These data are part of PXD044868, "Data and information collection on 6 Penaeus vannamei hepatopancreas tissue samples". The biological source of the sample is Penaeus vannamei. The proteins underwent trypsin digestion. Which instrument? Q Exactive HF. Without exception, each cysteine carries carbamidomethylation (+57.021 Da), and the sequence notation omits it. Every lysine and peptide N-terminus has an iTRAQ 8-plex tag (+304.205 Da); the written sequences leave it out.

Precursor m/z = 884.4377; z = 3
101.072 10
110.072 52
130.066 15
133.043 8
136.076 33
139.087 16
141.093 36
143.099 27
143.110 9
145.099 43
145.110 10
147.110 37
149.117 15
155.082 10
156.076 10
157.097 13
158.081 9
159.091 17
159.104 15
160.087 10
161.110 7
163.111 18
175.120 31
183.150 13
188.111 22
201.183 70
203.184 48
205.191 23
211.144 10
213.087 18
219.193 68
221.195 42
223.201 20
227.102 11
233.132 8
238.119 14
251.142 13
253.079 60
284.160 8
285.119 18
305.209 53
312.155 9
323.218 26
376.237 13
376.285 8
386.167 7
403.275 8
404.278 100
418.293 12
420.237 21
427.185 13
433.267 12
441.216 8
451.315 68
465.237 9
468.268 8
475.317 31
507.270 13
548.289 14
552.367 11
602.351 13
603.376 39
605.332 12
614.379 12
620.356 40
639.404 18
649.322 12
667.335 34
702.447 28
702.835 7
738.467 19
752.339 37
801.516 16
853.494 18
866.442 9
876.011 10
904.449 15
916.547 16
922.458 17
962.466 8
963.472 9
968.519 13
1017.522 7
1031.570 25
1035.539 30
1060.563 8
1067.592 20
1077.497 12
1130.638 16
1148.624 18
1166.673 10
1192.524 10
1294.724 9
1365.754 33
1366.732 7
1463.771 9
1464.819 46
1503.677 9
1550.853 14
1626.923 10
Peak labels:
immonium C(cam)	133.043
immonium Y	136.076
cleaved tag	305.209
y1	451.315
b1	465.237
y2	614.379
b3-H2O	649.322
b3	667.335
y10^2	752.339
b6-H2O	904.449
b6	922.458
y5	962.466
y5 isotope	963.472
b7-H2O	1017.522
b7	1035.539
y6	1077.497
b8	1148.624
y7	1192.524
y10	1503.677
Top candidate: CTTPGTLIPN[+0.9840]VN[+0.9840]DCGMYK (prob. 0.95)
Mods: deamidation on N10 and deamidation on N12; Chemical formula: C99[13C]14H183N27[15N]2O37S3; Error: +0.4 ppm; Backbone bonds with an ion: 10 of 17; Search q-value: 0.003; Neutral mass: 2650.291 Da; Stretches of unproven order: P4-T6, P9-V11, C14-M16